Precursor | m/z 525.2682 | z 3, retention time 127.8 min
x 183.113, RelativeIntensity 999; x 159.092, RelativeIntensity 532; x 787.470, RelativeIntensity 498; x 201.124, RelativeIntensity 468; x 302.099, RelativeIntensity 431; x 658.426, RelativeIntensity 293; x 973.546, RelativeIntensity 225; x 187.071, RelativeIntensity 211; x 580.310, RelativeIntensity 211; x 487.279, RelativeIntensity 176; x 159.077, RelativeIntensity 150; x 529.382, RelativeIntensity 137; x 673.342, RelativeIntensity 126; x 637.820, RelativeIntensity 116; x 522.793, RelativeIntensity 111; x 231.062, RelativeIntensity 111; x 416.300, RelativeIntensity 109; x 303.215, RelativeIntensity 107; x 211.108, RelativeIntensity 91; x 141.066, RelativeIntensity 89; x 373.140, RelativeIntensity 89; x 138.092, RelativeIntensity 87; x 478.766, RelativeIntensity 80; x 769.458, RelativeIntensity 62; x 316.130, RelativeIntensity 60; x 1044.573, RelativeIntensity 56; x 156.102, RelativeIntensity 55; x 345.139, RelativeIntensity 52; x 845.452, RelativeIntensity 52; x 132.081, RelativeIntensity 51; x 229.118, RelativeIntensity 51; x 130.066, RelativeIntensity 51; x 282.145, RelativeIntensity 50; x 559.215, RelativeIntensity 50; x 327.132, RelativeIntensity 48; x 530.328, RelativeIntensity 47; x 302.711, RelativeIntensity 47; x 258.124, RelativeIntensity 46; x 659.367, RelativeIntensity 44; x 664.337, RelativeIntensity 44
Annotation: 303.215 (y2), 416.300 (y3), 529.382 (y4), 658.426 (y5), 787.470 (y6), 973.546 (y7), 487.279 (y7^2), 1044.573 (y8), 522.793 (y8^2), 580.310 (y9^2), 637.820 (y10^2), 673.342 (y11^2), 229.118 (b2), 769.458 (y6-H2O), 478.766 (y7-NH3^2), 664.337 (y11-H2O^2), 211.108 (b2-H2O), 282.145 (b3-H2O), 201.124 (a2), 159.077 (internal-AD-CO), 187.071 (internal-AD), 231.062 (internal-DD), 258.124 (internal-AW), 302.099 (internal-ADD), 316.130 (internal-WE), 159.092 (W immonium)
Leading candidate: EVADDAWEELLRK
Posterior probability: 0.99
Modifications: none
Monoisotopic mass: 1572.7784 Da
Precursor mass error: +2.8 ppm
Matched intensity: 72%
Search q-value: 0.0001
Species: Caenorhabditis elegans

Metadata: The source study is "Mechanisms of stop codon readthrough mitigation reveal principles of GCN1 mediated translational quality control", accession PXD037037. The study's record names Caenorhabditis elegans and Homo sapiens. The enzyme used for digestion was trypsin. These are HCD spectra acquired on Q Exactive HF.